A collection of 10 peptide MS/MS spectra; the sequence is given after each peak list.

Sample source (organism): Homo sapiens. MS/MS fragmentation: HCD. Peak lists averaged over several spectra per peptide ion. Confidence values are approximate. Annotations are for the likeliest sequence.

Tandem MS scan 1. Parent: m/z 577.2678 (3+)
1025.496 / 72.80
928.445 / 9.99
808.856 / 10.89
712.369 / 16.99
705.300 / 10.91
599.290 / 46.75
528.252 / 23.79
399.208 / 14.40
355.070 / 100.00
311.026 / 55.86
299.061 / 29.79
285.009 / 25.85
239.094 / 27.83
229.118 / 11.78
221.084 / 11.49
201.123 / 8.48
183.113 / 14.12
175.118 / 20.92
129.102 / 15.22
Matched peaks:
y1 175.118
a2 201.123
b2 229.118
y3 399.208
y4 528.252
y5 599.290
b6 705.300
y6 712.369
y14^2 808.856
y8 928.445
y9 1025.496
Leading candidate: LDSDHHPSEIAESHR
Chance of being right: 0.99
Theoretical neutral mass: 1728.7816 Da
Organism: Homo sapiens

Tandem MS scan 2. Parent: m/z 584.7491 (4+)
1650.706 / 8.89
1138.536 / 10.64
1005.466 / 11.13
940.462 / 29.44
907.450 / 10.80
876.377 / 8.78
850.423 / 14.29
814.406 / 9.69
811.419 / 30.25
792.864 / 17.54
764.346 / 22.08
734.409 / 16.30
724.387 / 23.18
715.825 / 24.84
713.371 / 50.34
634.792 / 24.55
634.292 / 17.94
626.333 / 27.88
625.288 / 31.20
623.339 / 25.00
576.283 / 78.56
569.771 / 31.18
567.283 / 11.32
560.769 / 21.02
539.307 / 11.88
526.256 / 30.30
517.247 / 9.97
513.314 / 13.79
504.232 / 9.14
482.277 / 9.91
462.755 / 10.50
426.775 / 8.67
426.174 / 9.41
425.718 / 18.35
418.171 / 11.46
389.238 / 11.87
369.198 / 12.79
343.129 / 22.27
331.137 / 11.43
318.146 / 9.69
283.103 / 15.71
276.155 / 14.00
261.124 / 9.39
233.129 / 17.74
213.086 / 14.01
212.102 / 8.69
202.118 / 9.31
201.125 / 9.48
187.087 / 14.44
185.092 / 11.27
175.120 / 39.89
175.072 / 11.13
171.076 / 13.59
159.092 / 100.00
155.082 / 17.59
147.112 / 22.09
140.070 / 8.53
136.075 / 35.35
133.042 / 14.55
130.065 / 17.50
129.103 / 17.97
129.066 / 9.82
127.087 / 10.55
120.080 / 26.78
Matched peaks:
int. GP-CO 127.087
C(cam) immonium 133.042
Y immonium 136.075
int. GP 155.082
W immonium 159.092
int. SS 175.072
y1 175.120
y4-NH3^2 233.129
int. PY 261.124
int. GPY 318.146
b3 331.137
y3 369.198
b4 418.171
y8^2 425.718
y4 482.277
y11-H2O^2 517.247
y11^2 526.256
y5 539.307
y12-H2O^2 560.769
y12^2 569.771
y13-H2O^2 625.288
y6 626.333
y13^2 634.292
y13^2 13C 634.792
y7 713.371
y14^2 715.825
y15^2 764.346
y16^2 792.864
y8 850.423
y9 907.450
y12 1138.536
Leading candidate: SGWSSSC(cam)GPYESGSGHSSGLGHR
Chance of being right: 0.99
Theoretical neutral mass: 2334.9672 Da

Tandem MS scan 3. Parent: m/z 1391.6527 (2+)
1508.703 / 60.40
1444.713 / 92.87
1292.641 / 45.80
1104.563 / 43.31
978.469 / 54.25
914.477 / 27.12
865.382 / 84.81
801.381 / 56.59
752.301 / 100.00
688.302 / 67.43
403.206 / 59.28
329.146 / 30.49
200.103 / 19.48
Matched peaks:
b2 200.103
b3 329.146
y3 403.206
y6-CH4SO 688.302
y6 752.301
y7-CH4SO 801.381
y7 865.382
y8-CH4SO 914.477
y8 978.469
y13-CH4SO 1444.713
y13 1508.703
Leading candidate: QAELSQM(ox)QTQISETNVILSM(ox)DNNR
Chance of being right: 0.90
Theoretical neutral mass: 2781.2909 Da
Organism: Homo sapiens

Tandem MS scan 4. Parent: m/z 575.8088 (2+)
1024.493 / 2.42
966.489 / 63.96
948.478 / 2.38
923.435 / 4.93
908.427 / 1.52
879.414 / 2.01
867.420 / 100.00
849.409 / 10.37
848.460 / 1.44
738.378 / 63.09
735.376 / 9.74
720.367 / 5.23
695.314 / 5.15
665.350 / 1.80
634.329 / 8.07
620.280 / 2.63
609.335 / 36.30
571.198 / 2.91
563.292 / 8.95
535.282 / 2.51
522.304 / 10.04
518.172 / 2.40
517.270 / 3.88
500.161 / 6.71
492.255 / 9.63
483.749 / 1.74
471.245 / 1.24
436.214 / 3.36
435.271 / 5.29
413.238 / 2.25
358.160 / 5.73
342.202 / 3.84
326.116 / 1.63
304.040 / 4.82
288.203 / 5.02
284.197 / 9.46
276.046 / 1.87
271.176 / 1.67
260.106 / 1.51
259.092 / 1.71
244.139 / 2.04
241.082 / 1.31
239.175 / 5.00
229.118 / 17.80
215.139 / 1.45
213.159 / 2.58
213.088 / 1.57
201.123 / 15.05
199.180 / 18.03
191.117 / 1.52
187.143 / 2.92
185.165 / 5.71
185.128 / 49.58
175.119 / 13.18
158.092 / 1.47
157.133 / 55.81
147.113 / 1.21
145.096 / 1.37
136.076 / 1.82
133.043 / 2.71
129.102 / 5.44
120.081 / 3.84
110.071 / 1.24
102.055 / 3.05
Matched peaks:
E immonium 102.055
F immonium 120.081
a2 157.133
y1-NH3 158.092
y1 175.119
b2 185.128
int. LV-CO 185.165
int. VE-CO 201.123
int. LV 213.159
int. VE 229.118
int. EE-H2O 241.082
int. EE 259.092
y2-NH3 271.176
b3 284.197
y2 288.203
int. LVE 342.202
int. VEE 358.160
b4 413.238
y3 435.271
int. LVEE 471.245
y8^2 483.749
y4 522.304
y5 609.335
y6-H2O 720.367
y6 738.378
y7-H2O 849.409
y7 867.420
y8-H2O 948.478
y8 966.489
Leading candidate: ALVEESSFLR
Chance of being right: 0.99
Theoretical neutral mass: 1149.6030 Da
Organism: Homo sapiens

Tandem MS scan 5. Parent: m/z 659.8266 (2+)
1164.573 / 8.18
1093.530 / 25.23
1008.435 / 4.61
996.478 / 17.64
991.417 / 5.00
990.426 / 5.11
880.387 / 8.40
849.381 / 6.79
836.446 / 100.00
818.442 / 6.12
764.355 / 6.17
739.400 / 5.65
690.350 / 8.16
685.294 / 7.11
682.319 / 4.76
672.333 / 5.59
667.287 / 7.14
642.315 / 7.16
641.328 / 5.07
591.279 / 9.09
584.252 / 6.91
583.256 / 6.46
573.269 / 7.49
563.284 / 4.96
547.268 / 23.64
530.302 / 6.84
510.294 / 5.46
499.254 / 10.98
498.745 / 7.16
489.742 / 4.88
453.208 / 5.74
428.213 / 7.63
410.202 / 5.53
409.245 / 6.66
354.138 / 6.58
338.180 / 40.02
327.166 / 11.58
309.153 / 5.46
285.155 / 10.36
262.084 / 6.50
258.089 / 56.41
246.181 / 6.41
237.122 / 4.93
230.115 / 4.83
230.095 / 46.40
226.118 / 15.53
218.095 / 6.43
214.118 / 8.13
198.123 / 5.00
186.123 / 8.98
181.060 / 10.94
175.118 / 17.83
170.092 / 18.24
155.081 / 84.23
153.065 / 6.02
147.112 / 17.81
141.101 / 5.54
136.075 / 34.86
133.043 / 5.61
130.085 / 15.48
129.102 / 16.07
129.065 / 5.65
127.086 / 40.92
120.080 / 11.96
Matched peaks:
a2 127.086
y1-H2O 129.102
y1-NH3 130.085
C(cam) immonium 133.043
Y immonium 136.075
y1 147.112
b2 155.081
a3 198.123
b3 226.118
int. PC(cam)-CO 230.095
int. TQ 230.115
y2 246.181
int. PC(cam) 258.089
int. PTQ-H2O 309.153
int. PTQ 327.166
y3 409.245
int. PTQT 428.213
y8-H2O^2 489.742
y8^2 498.745
y4 510.294
y9^2 547.268
int. PC(cam)PTQ 584.252
int. PTQTY 591.279
int. PC(cam)PTQT 685.294
int. PTQTYV 690.350
y6 739.400
y7-H2O 818.442
y7 836.446
y8 996.478
y9 1093.530
y10 1164.573
Leading candidate: GPAPC(cam)PTQTYVK
Chance of being right: 0.99
Theoretical neutral mass: 1317.6387 Da
Organism: Homo sapiens

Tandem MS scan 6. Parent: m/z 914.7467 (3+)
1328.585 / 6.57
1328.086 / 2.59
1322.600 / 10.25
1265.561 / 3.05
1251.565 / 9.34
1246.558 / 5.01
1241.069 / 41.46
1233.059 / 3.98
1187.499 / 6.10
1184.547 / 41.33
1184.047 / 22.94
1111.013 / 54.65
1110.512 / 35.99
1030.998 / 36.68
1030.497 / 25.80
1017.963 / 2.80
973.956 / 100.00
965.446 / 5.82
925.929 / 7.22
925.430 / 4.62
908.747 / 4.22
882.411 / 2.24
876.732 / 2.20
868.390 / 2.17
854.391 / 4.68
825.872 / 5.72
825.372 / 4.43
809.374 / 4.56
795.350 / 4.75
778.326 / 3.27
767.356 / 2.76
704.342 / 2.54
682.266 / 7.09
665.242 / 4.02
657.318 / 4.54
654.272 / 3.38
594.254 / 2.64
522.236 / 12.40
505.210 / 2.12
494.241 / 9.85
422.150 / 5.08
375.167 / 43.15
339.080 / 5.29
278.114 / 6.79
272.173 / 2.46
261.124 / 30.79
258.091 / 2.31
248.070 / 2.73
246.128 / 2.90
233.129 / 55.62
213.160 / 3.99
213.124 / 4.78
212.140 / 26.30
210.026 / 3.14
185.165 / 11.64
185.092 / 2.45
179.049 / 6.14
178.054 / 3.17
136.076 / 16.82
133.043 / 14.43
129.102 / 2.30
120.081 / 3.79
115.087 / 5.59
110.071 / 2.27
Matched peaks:
F immonium 120.081
C(cam) immonium 133.043
Y immonium 136.076
int. PS 185.092
y2 213.124
a2 233.129
int. SC(cam) 248.070
int. PC(cam) 258.091
b2 261.124
int. YN 278.114
b3 375.167
int. NFC(cam) 422.150
a4 494.241
b4-NH3 505.210
b4 522.236
a5 654.272
b5-NH3 665.242
b5 682.266
a6 767.356
b6-NH3 778.326
b6 795.350
y15^2 882.411
parent-H2O^3 908.747
y16^2 925.929
y17-H2O^2 965.446
y18^2 1030.998
y19^2 1111.013
y20^2 1184.547
y21-NH3^2 1233.059
b21^2 1265.561
Leading candidate: PYNFC(cam)LPSLSC(cam)RTSC(cam)SSRPC(cam)VPP
Chance of being right: 0.90
Theoretical neutral mass: 2741.2182 Da

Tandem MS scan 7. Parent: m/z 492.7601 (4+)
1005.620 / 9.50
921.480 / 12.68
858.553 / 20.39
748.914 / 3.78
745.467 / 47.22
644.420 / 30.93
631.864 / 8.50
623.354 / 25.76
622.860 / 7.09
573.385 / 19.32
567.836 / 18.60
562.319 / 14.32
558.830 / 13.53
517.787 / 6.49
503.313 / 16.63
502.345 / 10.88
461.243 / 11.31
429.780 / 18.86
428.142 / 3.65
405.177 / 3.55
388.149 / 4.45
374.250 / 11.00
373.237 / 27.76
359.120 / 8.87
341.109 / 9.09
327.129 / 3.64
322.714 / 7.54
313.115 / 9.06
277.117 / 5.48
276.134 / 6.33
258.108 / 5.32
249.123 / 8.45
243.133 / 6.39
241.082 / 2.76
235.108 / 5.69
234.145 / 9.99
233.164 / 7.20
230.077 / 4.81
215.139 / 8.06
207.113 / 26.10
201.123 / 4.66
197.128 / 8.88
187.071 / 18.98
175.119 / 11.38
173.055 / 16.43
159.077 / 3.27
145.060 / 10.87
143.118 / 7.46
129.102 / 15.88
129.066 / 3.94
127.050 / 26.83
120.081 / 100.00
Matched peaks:
F immonium 120.081
a2 145.060
int. GE-CO 159.077
b2 173.055
y1 175.119
int. GE 187.071
int. LT-H2O 197.128
int. IS 201.123
int. SF-CO 207.113
int. LT 215.139
b3 230.077
int. SF 235.108
int. EI 243.133
int. EF-CO 249.123
int. QE 258.108
int. FQ 276.134
int. EF 277.117
y6^2 322.714
b4-H2O 341.109
b4 359.120
y7^2 373.237
y3 374.250
int. FQE 405.177
y8^2 429.780
y4 502.345
y9^2 503.313
y10-H2O^2 558.830
y10^2 567.836
y5 573.385
y11-H2O^2 622.860
y11-NH3^2 623.354
y11^2 631.864
y6 644.420
y7 745.467
y13^2 748.914
y8 858.553
y9 1005.620
Leading candidate: GDGEISFQEFLTAAKKAR
Chance of being right: 0.99
Theoretical neutral mass: 1967.0112 Da
Organism: Homo sapiens

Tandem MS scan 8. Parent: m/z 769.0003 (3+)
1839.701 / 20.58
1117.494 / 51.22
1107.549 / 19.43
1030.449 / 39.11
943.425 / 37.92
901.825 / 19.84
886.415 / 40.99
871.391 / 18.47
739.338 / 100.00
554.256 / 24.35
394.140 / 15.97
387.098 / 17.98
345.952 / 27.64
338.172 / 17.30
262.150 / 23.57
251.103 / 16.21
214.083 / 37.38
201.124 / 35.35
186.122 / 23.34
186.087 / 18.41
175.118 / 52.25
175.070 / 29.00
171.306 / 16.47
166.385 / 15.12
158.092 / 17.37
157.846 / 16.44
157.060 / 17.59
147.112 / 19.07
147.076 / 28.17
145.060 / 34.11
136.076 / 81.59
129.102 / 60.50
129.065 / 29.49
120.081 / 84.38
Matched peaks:
F immonium 120.081
Y immonium 136.076
int. SG 145.060
a2 147.076
b2-H2O 157.060
y1-NH3 158.092
b2 175.070
y1 175.118
int. GQ 186.087
b3-H2O 214.083
y2 262.150
y4 554.256
y6 739.338
y17^2 871.391
y7 886.415
y8 943.425
y9 1030.449
y10 1117.494
Leading candidate: SSGFGQHGTGSGQSSGFGQYESR
Chance of being right: 0.90
Theoretical neutral mass: 2303.9792 Da
Organism: Homo sapiens

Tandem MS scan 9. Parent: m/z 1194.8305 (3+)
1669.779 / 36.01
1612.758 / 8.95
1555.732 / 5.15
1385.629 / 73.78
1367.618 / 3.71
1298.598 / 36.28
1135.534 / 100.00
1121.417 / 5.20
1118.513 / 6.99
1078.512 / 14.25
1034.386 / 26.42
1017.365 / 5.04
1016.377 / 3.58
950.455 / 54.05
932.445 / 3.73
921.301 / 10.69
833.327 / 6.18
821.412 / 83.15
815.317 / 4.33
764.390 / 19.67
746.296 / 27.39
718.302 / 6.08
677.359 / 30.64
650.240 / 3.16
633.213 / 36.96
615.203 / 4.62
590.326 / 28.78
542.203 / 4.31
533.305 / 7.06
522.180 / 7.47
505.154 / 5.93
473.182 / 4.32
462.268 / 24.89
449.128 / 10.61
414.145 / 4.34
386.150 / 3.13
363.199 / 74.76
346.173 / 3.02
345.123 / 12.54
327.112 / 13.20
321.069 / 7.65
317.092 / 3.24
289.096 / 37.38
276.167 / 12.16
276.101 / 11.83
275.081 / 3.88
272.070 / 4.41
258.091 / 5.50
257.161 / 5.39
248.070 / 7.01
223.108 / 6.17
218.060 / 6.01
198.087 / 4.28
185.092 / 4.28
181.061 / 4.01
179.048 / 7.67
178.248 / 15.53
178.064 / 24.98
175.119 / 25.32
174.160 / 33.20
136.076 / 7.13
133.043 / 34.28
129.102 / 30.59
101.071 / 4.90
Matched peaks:
Q immonium 101.071
a1 133.043
Y immonium 136.076
y1 175.119
int. PS 185.092
int. C(cam)G 218.060
int. SC(cam) 248.070
b2-NH3 272.070
int. GC(cam)G 275.081
y2 276.167
b2 289.096
int. C(cam)C(cam) 321.069
int. PSC(cam)-H2O 327.112
int. PSC(cam) 345.123
y3-NH3 346.173
y3 363.199
b3 386.150
int. C(cam)C(cam)Q 449.128
y4 462.268
b4 473.182
int. PSC(cam)C(cam) 505.154
y5 533.305
y6 590.326
b5-H2O 615.203
b5 633.213
y7 677.359
int. PSC(cam)C(cam)QI 746.296
y8 764.390
y9 821.412
b7 921.301
y10-H2O 932.445
y10 950.455
b8-H2O 1016.377
b8-NH3 1017.365
b8 1034.386
y11 1078.512
y12-NH3 1118.513
b9 1121.417
y12 1135.534
y13 1298.598
y14-H2O 1367.618
y14 1385.629
y16 1555.732
y17 1612.758
y18 1669.779
Leading candidate: C(cam)QPSC(cam)C(cam)QISSC(cam)GTGC(cam)GIGGGISYGQEGSSGAVSTR
Chance of being right: 0.99
Theoretical neutral mass: 3581.4698 Da
Organism: Homo sapiens

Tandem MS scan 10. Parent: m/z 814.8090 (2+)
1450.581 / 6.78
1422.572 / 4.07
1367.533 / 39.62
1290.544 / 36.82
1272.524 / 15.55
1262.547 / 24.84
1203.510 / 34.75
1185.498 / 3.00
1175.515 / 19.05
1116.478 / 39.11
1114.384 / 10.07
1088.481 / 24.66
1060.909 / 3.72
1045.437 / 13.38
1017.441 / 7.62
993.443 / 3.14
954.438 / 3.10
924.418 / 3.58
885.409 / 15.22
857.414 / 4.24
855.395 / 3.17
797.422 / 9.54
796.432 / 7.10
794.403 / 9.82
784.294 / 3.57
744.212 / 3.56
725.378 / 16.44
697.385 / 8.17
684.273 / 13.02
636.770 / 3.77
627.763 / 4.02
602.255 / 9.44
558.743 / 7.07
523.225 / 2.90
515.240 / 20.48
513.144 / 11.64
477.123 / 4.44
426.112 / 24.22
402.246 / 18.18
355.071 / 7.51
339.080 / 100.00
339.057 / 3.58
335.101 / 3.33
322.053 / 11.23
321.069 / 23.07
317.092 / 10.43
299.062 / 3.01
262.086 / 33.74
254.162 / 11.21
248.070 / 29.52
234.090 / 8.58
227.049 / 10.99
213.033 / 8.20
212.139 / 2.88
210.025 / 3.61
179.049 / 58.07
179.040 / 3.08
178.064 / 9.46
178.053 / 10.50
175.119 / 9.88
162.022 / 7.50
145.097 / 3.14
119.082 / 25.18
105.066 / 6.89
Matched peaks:
y1 179.049
a2 234.090
int. SC(cam) 248.070
int. PR 254.162
b2 262.086
int. SSC(cam)-H2O 317.092
y2-H2O 321.069
int. SSC(cam) 335.101
y2 339.080
y3 426.112
y4 513.144
b4 515.240
b8^2 523.225
b9^2 558.743
b10^2 602.255
b11-H2O^2 636.770
y11^2 684.273
a6 697.385
b6 725.378
y6 744.212
a7 857.414
b7 885.409
a8 1017.441
b8 1045.437
a9 1088.481
y9 1114.384
b9 1116.478
a10 1175.515
b10-H2O 1185.498
b10 1203.510
a11 1262.547
b11-H2O 1272.524
b11 1290.544
y11 1367.533
a12 1422.572
b12 1450.581
Leading candidate: TC(cam)PRPLC(cam)C(cam)ASSC(cam)C(cam)
Chance of being right: 0.99
Theoretical neutral mass: 1627.6034 Da